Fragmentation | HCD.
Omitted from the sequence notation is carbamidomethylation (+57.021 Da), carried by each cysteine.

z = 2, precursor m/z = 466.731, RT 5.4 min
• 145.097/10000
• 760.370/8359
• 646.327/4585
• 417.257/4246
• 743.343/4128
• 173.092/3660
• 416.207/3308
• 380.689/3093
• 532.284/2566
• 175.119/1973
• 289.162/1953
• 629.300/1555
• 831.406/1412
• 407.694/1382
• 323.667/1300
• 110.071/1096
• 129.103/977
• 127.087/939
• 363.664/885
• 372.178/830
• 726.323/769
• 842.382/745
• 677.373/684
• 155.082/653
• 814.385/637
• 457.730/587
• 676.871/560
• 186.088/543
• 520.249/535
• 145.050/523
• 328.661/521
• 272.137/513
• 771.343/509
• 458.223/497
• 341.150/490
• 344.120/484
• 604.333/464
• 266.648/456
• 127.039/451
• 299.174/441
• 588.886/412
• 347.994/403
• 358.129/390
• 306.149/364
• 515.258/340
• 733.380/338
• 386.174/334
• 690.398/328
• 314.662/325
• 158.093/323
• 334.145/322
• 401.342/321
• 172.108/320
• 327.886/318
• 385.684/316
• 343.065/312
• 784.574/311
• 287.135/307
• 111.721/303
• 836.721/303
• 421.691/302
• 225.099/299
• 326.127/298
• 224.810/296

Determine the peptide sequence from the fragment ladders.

At charge 2+, a precursor m/z of 466.731 gives a neutral mass of 931.447 Da.

y ions, from the C-terminus, starting at water plus a proton (19.018):
y1 175.119: +156.101 = R
y2 289.162: +114.043 = N
y3 417.257: +128.095 = K
y4 532.284: +115.027 = D
y5 646.327: +114.043 = N
y6 760.370: +114.043 = N
y7 831.406: +71.036 = A
Gap between the last y ion and the whole peptide (MH+): 101.05 = T

Take a proton (1.007) as the start and read the b series from the N-terminus:
b2 173.092: +172.085 = possibly A + T
b3 287.135: +114.043 = N

Record: peptide TANNDKNR, matched; mass 931.447 Da, calculated.

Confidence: 0.99
Labelled peaks: 145.10 -> a2+; 760.37 -> y6+; 646.33 -> y5+; 417.26 -> y3+; 743.34 -> y6-NH3+; 173.09 -> b2+; 416.21 -> y7++; 380.69 -> y6++; 532.28 -> y4+; 175.12 -> y1+; 289.16 -> y2+; 629.30 -> y5-NH3+; 831.41 -> y7+; 407.69 -> y7-NH3++; 323.67 -> y5++; 372.18 -> y6-NH3++; 155.08 -> b2-H2O+; 814.39 -> y7-NH3+; 457.73 -> precursor-H2O++; 186.09 -> int(AN); 272.14 -> y2-NH3+; 344.12 -> int(NND); 266.65 -> y4++; 515.26 -> y4-NH3+; 314.66 -> y5-H2O++; 158.09 -> y1-NH3+; 287.14 -> b3+